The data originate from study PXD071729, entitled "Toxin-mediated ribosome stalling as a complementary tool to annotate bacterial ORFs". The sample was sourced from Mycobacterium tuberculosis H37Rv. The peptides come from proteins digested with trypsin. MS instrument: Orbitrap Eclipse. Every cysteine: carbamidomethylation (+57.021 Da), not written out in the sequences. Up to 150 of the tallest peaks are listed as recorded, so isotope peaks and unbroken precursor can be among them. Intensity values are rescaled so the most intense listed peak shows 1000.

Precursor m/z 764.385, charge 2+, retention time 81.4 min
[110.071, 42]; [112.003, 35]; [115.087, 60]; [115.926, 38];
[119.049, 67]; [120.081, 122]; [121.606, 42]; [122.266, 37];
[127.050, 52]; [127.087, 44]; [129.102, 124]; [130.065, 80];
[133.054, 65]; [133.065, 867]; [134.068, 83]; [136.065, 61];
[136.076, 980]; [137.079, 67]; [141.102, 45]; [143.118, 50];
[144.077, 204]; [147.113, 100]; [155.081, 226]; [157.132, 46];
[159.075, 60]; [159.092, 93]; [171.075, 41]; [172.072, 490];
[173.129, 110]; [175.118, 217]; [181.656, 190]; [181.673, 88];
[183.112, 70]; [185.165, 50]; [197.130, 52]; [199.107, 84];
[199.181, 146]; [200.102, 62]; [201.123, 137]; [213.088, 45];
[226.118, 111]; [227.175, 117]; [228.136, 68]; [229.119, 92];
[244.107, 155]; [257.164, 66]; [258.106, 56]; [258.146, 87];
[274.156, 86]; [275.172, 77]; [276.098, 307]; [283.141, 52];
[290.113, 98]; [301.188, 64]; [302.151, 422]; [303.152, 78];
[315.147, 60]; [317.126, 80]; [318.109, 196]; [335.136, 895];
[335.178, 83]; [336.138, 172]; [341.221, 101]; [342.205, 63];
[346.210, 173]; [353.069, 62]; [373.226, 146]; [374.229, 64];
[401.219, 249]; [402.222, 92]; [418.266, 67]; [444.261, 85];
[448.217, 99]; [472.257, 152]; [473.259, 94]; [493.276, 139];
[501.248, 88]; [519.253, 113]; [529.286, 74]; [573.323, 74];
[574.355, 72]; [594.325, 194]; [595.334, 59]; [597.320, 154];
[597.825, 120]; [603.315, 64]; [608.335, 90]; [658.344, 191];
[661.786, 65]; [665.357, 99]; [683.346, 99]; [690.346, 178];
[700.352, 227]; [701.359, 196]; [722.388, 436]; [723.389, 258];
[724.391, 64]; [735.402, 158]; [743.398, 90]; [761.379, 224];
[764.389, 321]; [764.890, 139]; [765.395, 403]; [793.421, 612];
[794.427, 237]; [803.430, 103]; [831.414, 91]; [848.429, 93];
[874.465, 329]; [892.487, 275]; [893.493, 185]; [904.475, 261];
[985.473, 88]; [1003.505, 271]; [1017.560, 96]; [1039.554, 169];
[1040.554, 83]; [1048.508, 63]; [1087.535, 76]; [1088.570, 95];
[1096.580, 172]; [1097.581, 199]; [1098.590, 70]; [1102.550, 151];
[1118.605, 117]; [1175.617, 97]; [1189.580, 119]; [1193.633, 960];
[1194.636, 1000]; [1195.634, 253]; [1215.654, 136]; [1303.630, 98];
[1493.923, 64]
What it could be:
- NGYPGFVAGATFAQK (secure)
Modified residues: none | Molecular formula: C71H102N18O20 | Share of listed intensity explained: 53% | Bond coverage: 13 of 14 | Protein: Probable nonspecific lipid-transfer protein (Rv1627c, O06144) | Neutral mass: 1526.755 Da
Labelled peaks: {"120.081": "Imm-F", "129.102": "y1-H2O+", "136.076": "Imm-Y", "137.079": "Imm-Y isotope", "144.077": "a2+", "147.113": "y1+", "172.072": "b2+", "200.102": "int. AGA", "228.136": "int. VAG", "258.146": "y2-NH3+", "275.172": "y2+", "302.151": "int. PGF", "303.152": "int. PGF isotope", "317.126": "b3-H2O+", "318.109": "b3-NH3+", "335.136": "b3+", "336.138": "b3+ isotope", "346.210": "y3+", "401.219": "int. PGFV", "402.222": "int. PGFV isotope", "448.217": "int. TFAQ", "472.257": "int. PGFVA", "473.259": "int. PGFVA isotope", "493.276": "y4+", "594.325": "y5+", "595.334": "y5+ isotope", "597.320": "y12++", "597.825": "y12++ isotope", "665.357": "y6+", "722.388": "y7+", "723.389": "y7+ isotope", "724.391": "y7+ 2nd isotope", "764.389": "p++", "764.890": "p++ isotope", "793.421": "y8+", "794.427": "y8+ isotope", "892.487": "y9+", "893.493": "y9+ isotope", "1039.554": "y10+", "1040.554": "y10+ isotope", "1096.580": "y11+", "1097.581": "y11+ isotope", "1098.590": "y11+ 2nd isotope", "1175.617": "y12-H2O+", "1193.633": "y12+", "1194.636": "y12+ isotope", "1195.634": "y12+ 2nd isotope"}